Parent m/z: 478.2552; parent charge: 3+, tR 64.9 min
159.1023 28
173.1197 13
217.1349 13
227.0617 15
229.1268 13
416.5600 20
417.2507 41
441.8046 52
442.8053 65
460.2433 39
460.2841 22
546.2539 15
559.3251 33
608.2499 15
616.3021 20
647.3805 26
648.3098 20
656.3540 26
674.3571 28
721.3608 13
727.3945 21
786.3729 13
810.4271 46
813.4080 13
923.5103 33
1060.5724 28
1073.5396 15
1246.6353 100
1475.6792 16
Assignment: SVWHLYMVNKR
Estimated confidence: near certain
Other contenders: n/a
Precursor mass error: -0.5 ppm; Observed mass: 1431.744 Da; Order not shown by the fragments: S1-V2, Y6-V8, N9-R11
Peaks accounted for: y9 at 1246.6353, y6 at 810.4271, y3 at 417.2507, y7 at 923.5103, y8 at 1060.5724

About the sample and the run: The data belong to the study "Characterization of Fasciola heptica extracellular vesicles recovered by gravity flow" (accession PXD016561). Material from Fasciola hepatica was analysed. Proteolysis was carried out with trypsin.